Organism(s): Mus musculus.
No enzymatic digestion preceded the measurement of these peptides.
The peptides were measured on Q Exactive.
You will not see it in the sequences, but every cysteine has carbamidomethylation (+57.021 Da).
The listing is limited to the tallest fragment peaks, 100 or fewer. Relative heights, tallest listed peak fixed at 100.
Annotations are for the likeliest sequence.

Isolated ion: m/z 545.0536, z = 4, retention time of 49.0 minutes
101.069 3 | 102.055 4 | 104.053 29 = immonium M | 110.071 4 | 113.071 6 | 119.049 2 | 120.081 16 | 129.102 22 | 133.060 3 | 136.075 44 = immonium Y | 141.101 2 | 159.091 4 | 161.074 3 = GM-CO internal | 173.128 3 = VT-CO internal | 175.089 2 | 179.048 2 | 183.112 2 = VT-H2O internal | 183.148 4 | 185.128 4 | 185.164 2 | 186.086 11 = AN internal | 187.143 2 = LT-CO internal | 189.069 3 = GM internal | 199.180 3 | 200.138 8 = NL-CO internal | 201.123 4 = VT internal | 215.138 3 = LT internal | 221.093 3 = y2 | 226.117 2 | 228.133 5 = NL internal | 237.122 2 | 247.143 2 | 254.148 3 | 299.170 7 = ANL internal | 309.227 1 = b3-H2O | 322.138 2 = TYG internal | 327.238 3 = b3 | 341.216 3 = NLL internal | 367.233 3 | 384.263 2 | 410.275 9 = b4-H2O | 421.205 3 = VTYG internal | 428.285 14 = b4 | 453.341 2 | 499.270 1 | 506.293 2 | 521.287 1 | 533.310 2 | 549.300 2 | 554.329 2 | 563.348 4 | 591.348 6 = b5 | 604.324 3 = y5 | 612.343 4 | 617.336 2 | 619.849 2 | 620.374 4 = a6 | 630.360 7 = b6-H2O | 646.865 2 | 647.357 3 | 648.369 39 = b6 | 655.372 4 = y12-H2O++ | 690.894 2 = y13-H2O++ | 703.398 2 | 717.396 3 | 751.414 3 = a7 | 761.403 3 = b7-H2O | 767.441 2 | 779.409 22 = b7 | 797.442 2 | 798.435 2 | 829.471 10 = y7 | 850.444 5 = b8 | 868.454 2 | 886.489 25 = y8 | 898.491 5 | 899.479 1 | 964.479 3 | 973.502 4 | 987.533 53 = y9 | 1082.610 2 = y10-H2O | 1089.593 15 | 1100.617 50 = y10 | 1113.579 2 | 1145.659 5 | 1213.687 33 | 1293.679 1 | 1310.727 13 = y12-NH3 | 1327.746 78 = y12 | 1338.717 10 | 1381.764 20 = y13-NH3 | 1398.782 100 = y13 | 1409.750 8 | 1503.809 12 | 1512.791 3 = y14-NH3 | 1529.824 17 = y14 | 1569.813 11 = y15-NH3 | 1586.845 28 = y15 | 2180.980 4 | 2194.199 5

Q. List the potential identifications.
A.
#1 KVVTYGMANLLTGPKRNLMA (firm, 99%)

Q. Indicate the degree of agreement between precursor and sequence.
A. Calculated m/z 545.0538 implies an error of -0.3 ppm.

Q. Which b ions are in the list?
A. b3, b4, b5, b6, b7 and b8.

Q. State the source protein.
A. Synaptic vesicle membrane protein VAT-1 homolog (Vat1, Q62465), residues 294 to 313.

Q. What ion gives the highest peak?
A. The peak at m/z 1398.782 is the ion y13, which here means the last 13 residues (ANLLTGPKRNLMA), charge 1+.